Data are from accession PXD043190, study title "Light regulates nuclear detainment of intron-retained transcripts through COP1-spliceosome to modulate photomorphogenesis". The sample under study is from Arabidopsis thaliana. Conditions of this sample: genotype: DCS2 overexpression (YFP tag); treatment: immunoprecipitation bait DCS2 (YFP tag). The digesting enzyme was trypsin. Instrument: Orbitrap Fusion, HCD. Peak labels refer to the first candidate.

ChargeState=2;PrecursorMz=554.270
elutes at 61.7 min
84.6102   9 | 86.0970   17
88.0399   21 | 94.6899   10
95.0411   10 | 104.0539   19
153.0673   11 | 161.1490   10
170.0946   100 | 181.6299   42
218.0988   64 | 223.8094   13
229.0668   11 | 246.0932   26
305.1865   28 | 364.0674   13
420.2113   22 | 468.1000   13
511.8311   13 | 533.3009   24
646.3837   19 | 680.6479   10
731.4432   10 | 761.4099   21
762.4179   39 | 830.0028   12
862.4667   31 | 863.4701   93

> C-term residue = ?
The residue is lysine (K).

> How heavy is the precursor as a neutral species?
Result 1106.525 Da; calc: (m/z − 1.00728) × 2.

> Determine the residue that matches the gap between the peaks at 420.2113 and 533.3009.
The spacing of 113.0896 matches leucine or isoleucine (L/I), whose residue mass is 113.0841.

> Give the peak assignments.
imm. L/I 86.0970; imm. D 88.0399; imm. M 104.0539; a2 218.0988; b2-NH3 229.0668; b2 246.0932; y3 305.1865; y4 420.2113; y5 533.3009; y6 646.3837; y7 761.4099; y8 862.4667

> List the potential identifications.
NMTDILDASK (near certain)

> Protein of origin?
Vacuolar-sorting protein BRO1 (BRO1, F4HXZ1), residues 353 to 362.

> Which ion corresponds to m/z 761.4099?
Identity of m/z 761.4099: y7 - the last 7 residues (DILDASK), charge 1+.

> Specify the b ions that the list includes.
b2.

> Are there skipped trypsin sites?
Missed sites: 0.